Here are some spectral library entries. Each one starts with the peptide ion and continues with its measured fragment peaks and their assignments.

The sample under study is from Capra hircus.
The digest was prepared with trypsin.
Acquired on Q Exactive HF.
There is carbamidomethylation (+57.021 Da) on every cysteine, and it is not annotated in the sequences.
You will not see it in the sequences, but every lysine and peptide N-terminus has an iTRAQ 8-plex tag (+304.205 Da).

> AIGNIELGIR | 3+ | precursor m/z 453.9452
101.071 ... 22
102.055 ... 90 (immonium E)
112.087 ... 24 (immonium R-NH3)
127.051 ... 52
133.098 ... 12
139.087 ... 35
141.093 ... 37
141.103 ... 39
143.104 ... 32
143.118 ... 144 (internal IG-CO)
145.101 ... 80
147.109 ... 91
149.116 ... 39
153.108 ... 212
155.045 ... 21
155.119 ... 28
156.113 ... 25
157.134 ... 14
158.092 ... 133 (y1-NH3)
163.112 ... 31
164.873 ... 17
165.020 ... 12
166.087 ... 22
171.113 ... 99 (internal IG)
172.072 ... 71 (internal GN)
175.119 ... 294 (y1)
183.113 ... 77
195.112 ... 16
197.129 ... 30
200.140 ... 44 (internal NI-CO)
201.182 ... 50
203.185 ... 37
205.190 ... 16
215.139 ... 65 (internal IE-CO)
219.193 ... 38
221.195 ... 27
223.200 ... 18
225.123 ... 40 (internal IE-H2O)
227.431 ... 48
228.134 ... 12 (internal NI)
235.130 ... 12
240.134 ... 119
243.135 ... 37 (internal IE)
271.177 ... 56 (y2-NH3)
275.166 ... 12
285.157 ... 28 (internal IGN)
288.204 ... 38 (y2)
300.156 ... 31 (internal ELG)
304.225 ... 77
305.208 ... 109
310.187 ... 25
328.200 ... 78 (y3-NH3)
345.225 ... 209 (y3)
348.251 ... 91 (a1)
353.220 ... 16
367.232 ... 19
369.174 ... 13
369.256 ... 80
375.247 ... 25
376.246 ... 1000 (b1)
397.766 ... 44
404.278 ... 29
418.293 ... 27
440.308 ... 54
441.283 ... 57 (y4-NH3)
451.314 ... 13
458.309 ... 383 (y4)
461.341 ... 69 (a2)
489.329 ... 180 (b2)
532.331 ... 20
534.337 ... 19
546.351 ... 156 (b3)
569.341 ... 90 (y5-H2O)
587.351 ... 311 (y5)
597.341 ... 18
632.401 ... 52 (a4)
660.395 ... 264 (b4)
700.436 ... 45 (y6)
710.419 ... 22
773.480 ... 13 (b5)
854.476 ... 36 (y8-NH3)
871.499 ... 42 (y8)
944.209 ... 14
Confidence in the match: near certain

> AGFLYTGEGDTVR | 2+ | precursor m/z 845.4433
101.071 ... 52
110.071 ... 1000
112.087 ... 89 (immonium R-NH3)
127.087 ... 69
136.075 ... 111 (immonium Y)
138.055 ... 59
139.087 ... 186
141.092 ... 128
143.106 ... 54
145.100 ... 138
147.109 ... 185
149.117 ... 135
157.097 ... 137
159.105 ... 132
163.112 ... 118
163.785 ... 56
165.117 ... 67
169.133 ... 308
169.269 ... 52
171.076 ... 73
171.394 ... 81
171.443 ... 62
171.467 ... 79
175.119 ... 535 (y1)
175.161 ... 83
177.168 ... 82
183.149 ... 103
197.129 ... 292
201.123 ... 101
201.182 ... 319
203.100 ... 220
203.184 ... 234
205.191 ... 214
219.192 ... 192
221.194 ... 144
223.202 ... 77
227.102 ... 66
227.423 ... 145
267.109 ... 86
276.133 ... 59
277.183 ... 285
280.167 ... 58
304.225 ... 131
305.208 ... 192
310.213 ... 141
323.221 ... 64
325.189 ... 74
331.210 ... 69
345.720 ... 54
356.146 ... 80
360.180 ... 109
375.236 ... 557 (y3)
382.243 ... 77
404.276 ... 587
417.212 ... 66
423.293 ... 76
433.268 ... 269 (b2)
459.279 ... 91
461.284 ... 63
470.261 ... 215
475.313 ... 476
483.760 ... 63
484.258 ... 655
502.334 ... 83
520.339 ... 318
521.352 ... 86
532.785 ... 130
547.281 ... 168 (y5)
552.342 ... 235 (a3)
568.321 ... 253
580.337 ... 263 (b3)
582.316 ... 287
583.333 ... 54
638.861 ... 151
693.414 ... 164 (b4)
701.408 ... 136
733.347 ... 106 (y7)
802.439 ... 98
830.447 ... 497
834.400 ... 135 (y8)
856.491 ... 58 (b5)
939.518 ... 99 (b6-H2O)
967.505 ... 246
997.475 ... 168 (y9)
1314.632 ... 242 (y12)
1330.794 ... 129
1341.672 ... 71
1385.673 ... 545
1547.784 ... 79
Confidence in the match: near certain

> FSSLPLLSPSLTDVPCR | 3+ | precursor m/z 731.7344
147.108 ... 89
157.097 ... 277 (internal SP-CO)
159.104 ... 64
167.081 ... 187 (internal SP-H2O)
171.437 ... 80
171.531 ... 122
173.129 ... 74 (internal SL-CO)
175.119 ... 255 (y1)
183.149 ... 375 (internal LP-CO)
185.092 ... 353 (internal SP)
201.124 ... 76 (internal SL)
211.144 ... 227 (internal LP)
219.192 ... 87
227.430 ... 417
254.113 ... 121
258.092 ... 90 (internal PC)
280.166 ... 82
295.665 ... 69
305.210 ... 148 (whole tag)
318.122 ... 140 (y2-NH3)
411.265 ... 71
415.175 ... 378 (y3-NH3)
418.744 ... 108
432.201 ... 598 (y3)
452.280 ... 332 (b1)
514.247 ... 159 (y4-NH3)
531.272 ... 1000 (y4)
539.309 ... 166 (b2)
548.374 ... 84
598.345 ... 79 (a3)
608.329 ... 537 (b3-H2O)
626.342 ... 609 (b3)
646.298 ... 192 (y5)
711.433 ... 223 (a4)
713.430 ... 67
721.417 ... 412 (b4-H2O)
739.423 ... 979 (b4)
740.437 ... 240
741.430 ... 67
747.341 ... 353 (y6)
836.481 ... 70 (b5)
860.431 ... 154 (y7)
921.563 ... 81
947.465 ... 374 (y8)
949.564 ... 390 (b6)
1002.108 ... 81
1026.510 ... 69 (y9-H2O)
1044.522 ... 484 (y9)
1131.547 ... 180 (y10)
1132.569 ... 122
1973.526 ... 65
Confidence in the match: near certain